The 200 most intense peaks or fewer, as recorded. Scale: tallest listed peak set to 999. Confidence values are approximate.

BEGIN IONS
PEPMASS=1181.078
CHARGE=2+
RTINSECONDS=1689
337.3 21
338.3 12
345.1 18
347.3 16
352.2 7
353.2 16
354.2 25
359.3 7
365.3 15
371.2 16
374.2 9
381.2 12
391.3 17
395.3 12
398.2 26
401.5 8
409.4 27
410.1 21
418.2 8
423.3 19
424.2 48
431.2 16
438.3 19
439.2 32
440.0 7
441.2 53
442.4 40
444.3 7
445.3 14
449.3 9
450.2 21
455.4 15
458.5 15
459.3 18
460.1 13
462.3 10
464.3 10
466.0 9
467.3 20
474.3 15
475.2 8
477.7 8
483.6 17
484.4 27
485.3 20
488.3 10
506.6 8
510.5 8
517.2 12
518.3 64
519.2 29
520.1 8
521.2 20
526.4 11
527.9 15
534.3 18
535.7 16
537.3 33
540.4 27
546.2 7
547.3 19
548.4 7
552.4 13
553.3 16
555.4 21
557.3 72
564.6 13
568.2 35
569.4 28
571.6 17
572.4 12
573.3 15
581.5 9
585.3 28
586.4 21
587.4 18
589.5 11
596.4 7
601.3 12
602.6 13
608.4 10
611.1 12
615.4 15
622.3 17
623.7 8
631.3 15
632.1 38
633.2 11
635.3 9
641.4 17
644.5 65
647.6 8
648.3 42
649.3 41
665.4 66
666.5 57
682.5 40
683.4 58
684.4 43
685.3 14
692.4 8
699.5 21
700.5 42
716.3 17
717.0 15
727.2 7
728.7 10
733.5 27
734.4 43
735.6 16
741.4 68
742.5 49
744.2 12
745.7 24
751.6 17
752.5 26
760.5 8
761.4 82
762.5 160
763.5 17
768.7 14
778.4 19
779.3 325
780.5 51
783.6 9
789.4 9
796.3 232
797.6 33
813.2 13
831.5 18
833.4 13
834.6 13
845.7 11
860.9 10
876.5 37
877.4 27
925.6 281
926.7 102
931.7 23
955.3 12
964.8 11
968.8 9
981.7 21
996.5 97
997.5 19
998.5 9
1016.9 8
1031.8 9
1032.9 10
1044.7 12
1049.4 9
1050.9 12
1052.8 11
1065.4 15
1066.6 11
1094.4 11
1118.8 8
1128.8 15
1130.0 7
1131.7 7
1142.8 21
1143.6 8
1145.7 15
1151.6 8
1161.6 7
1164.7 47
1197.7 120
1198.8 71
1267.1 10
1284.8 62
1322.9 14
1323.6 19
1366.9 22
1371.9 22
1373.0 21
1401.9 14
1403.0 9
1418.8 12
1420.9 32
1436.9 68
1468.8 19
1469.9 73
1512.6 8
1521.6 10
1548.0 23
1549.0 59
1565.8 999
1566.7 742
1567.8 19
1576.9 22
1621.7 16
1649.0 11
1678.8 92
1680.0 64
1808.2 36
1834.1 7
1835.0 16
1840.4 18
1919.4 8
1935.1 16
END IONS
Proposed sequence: NPTNQQLPPSSGGSAPSPSPSPTR
Confidence: confident, 99%
Mods: none | Monoisotopic mass: 2360.1357 Da | Organism: Mus musculus | Neutral mass: 2360.141 Da | Residues the ladder does not order: N1-Q5, G12-S14, P16-S17, P20-R24
Peak labels: b4-H2O (409.4); b5-H2O (537.3); y5-NH3 (540.4); b5 (555.4); y5 (557.3); y6 (644.5); b6-H2O (665.4); b6 (683.4); y7 (741.4); b7-NH3 (779.3); b7-NH3 isotope (780.5); b7 (796.3); b8-NH3 (876.5); b8-NH3 isotope (877.4); y9 (925.6); y9 isotope (926.7); y10 (996.5); y10 isotope (997.5); b11 (1164.7); y13 (1197.7); y13 isotope (1198.8); y14 (1284.8); y15 (1371.9); y15 isotope (1373.0); b15 (1436.9); y17 (1565.8); y17 isotope (1566.7); y18 (1678.8)

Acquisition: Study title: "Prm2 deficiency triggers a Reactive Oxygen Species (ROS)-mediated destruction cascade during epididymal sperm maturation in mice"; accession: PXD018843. The biological source of the sample is Mus musculus. Proteins were subjected to digestion with trypsin. Instrument: LTQ Orbitrap Elite, CID. Fragment m/z values are accurate only to about 0.5.